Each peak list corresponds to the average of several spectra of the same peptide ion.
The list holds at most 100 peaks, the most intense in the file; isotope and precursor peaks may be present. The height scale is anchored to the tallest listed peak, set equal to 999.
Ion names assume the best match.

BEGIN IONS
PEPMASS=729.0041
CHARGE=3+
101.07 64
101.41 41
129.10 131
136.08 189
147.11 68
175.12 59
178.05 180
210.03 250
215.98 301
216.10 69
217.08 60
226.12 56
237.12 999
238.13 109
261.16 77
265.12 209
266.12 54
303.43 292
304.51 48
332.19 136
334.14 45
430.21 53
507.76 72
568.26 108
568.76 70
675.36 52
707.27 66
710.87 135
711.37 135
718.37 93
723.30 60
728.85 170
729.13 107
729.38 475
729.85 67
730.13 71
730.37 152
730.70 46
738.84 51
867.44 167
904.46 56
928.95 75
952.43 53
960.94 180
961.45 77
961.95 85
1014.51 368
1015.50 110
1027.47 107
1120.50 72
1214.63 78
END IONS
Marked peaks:
147.11: y1
261.16: y2
332.19: y3
867.44: y8
1014.51: y9
507.76: y9²⁺
1214.63: y11
960.94: y17²⁺
265.12: b2
129.10: y1-H2O
928.95: y17-CH4SO²⁺
952.43: y17-NH3²⁺
334.14: b3-H2O
237.12: a2
217.08: SE internal
101.07: immonium Q
136.08: immonium Y
238.13: a2+i
266.12: b2+i
961.45: y17²⁺+i
961.95: y17²⁺+2i
1015.50: y9+i
Suggested sequence: TYSETQNM[Oxidation]TVFGNNHIANK
How sure: probable
Competing matches: none found
Calculated monoisotopic mass: 2183.9906 Da | Cleavages seen: 7 of 18 | Stretches of unproven order: T1-Y2, S3-M8, T9-V10, G12-I16

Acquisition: The analysed material came from Escherichia coli. The experiment used HCD for fragmentation.